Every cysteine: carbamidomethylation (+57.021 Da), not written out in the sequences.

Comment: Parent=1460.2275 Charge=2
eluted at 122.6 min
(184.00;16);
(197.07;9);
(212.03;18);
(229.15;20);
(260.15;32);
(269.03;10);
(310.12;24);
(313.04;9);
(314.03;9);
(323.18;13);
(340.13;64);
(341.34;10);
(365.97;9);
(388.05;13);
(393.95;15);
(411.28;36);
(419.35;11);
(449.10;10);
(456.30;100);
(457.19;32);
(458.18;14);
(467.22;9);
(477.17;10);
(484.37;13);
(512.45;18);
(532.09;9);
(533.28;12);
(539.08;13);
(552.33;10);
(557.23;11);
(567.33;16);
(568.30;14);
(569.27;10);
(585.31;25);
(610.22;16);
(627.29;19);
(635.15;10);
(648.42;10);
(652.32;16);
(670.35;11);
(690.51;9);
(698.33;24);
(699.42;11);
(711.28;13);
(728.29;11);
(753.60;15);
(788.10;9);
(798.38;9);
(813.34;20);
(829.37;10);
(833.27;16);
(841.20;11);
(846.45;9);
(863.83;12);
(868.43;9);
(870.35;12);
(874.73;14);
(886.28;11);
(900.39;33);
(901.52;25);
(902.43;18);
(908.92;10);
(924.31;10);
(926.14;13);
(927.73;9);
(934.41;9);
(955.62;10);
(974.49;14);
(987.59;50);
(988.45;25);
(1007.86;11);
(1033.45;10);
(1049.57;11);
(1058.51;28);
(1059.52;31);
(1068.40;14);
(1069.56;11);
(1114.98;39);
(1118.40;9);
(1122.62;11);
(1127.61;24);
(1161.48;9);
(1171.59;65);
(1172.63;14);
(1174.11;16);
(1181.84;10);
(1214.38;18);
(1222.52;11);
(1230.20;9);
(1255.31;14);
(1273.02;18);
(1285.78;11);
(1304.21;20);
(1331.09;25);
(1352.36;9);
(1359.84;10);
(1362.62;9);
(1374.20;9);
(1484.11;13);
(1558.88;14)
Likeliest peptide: TDPNQATGTSIQFCNIIASSDLEPVLK (0.99)
Modified residues: only the fixed ones
Elemental formula: C125H203N33O45S
Calculated mass: 2918.4332 Da
Error: +2.5 ppm
Matched intensity: 40%
Bonds covered: 16 of 26
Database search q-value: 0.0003
Order not fixed by the main ion series: T1-D2, N4-A6, G8-T9, S10-Q12, C14-I16, P24-V25, L26-K27
Annotation: 456.30 [y4] | 1171.59 [y11] | 987.59 [y9] | 411.28 [b4-NH3] | 900.39 [y8] | 260.15 [y2] | 457.19 [y4 iso1] | 1058.51 [y10] | 585.31 [y5] | 988.45 [y9 iso1] | 698.33 [y6] | 813.34 [y7] | 627.29 [b6] | 1214.38 [b12] | 610.22 [b6-NH3] | 567.33 [y5-H2O] | 1172.63 [y11 iso1] | 1558.88 [y14] | 1068.40 [b11-H2O] | 539.08 [b5-NH3] | 711.28 [b7-NH3] | 728.29 [b7] | 699.42 [y6 iso1] | 886.28 [b9] | 868.43 [b9-H2O] | 1352.36 [y25++] | 314.03 [b3]

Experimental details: Sample: Solanum lycopersicum. Recorded for this sample: strain: Micro-Tom; material: fruit plastoglobules. Proteolysis was carried out with trypsin. Analysis was carried out on Orbitrap Exploris 480. Fragments were measured at unit resolution, so match them within 0.5 m/z.